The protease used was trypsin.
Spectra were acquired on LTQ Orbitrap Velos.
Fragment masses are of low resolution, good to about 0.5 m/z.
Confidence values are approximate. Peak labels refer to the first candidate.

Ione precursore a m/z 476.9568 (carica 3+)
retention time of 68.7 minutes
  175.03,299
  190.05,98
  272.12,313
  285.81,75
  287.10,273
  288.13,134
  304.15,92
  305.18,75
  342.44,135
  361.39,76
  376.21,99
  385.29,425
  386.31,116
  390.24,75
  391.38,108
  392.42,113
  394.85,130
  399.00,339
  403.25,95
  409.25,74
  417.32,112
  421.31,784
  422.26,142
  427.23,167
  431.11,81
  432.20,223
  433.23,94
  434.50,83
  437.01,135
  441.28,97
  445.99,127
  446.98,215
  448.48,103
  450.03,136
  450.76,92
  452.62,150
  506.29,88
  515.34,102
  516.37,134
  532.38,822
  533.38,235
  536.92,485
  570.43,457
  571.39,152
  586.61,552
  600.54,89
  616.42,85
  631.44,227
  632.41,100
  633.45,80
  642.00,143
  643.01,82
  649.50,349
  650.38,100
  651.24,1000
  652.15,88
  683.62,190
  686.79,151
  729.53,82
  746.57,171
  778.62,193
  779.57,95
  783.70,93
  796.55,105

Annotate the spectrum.
175.03 y(1)
272.12 y(2)
285.81 y(4)++
342.44 y(5)++
385.29 y(3)
386.31 y(3) isotope
399.00 y(6)++
421.31 b(7)-H2O++
536.92 y(8)++
570.43 y(4)
571.39 y(4) isotope
586.61 y(9)++
651.24 y(10)++
683.62 y(5)
746.57 b(6)
796.55 y(6)

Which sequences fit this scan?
{"KEVFELLK[Carbamidomethyl]IPR": "90%"}

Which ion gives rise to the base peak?
The annotation at m/z 651.24 is y(10)++, which stands for the last 10 residues (EVFELLKIPR), charge 2+.

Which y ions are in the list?
y1, y2, y3, y4, y5, y6, y8, y9 and y10.

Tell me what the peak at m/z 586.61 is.
Ion y(9)++ is the peak at m/z 586.61: the last 9 residues (VFELLKIPR), charge 2+.